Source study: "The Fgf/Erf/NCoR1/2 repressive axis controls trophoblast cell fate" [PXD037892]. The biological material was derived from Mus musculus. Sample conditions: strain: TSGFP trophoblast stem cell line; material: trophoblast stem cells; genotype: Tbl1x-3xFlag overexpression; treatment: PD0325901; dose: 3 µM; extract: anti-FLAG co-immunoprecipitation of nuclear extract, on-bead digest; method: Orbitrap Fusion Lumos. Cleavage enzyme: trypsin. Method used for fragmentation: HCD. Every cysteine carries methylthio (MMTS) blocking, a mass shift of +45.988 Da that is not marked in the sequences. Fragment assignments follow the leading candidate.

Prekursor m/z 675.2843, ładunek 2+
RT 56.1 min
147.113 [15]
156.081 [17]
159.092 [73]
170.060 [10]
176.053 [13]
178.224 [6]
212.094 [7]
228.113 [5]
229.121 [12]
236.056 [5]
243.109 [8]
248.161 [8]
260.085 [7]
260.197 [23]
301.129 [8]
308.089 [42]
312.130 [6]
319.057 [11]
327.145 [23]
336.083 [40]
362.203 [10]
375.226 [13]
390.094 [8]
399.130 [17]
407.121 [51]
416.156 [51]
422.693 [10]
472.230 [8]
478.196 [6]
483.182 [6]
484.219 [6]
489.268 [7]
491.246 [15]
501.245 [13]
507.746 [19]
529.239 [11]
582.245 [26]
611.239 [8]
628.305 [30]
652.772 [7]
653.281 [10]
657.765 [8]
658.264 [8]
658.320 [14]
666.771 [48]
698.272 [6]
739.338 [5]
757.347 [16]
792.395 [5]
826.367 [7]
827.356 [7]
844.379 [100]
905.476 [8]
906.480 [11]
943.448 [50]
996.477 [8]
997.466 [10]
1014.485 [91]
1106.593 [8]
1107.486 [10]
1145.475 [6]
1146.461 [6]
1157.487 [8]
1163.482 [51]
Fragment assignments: 147.113 (y1 +K); 248.161 (y2 +T); 362.203 (y3 +N); 491.246 (y4 +E); 628.305 (y5 +H); 757.347 (y6 +E); 844.379 (y7 +S); 422.693 (y7++); 943.448 (y8 +V); 472.230 (y8++); 1014.485 (y9 +A); 507.746 (y9++); 1163.482 (y10 +C); 582.245 (y10++); 336.083 (b2 +WC); 407.121 (b3 +A); 739.338 (y6-H2O); 826.367 (y7-H2O); 827.356 (y7-NH3); 996.477 (y9-H2O); 997.466 (y9-NH3); 1145.475 (y10-H2O); 1146.461 (y10-NH3); 308.089 (a2); 666.771 (precursor-NH3++); 483.182 (int(SEHE)); 159.092 (W immonium)
Peptide call: WCAVSEHENTK [near certain]
PTMs: only the fixed ones | Formula: C56H84N16O19S2 | Calculated monoisotopic mass: 1348.5540 Da | Error: +0.0 ppm | Explained intensity: 65% | Cleavages seen: 10 of 10 | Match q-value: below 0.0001 | Order taken from the database: none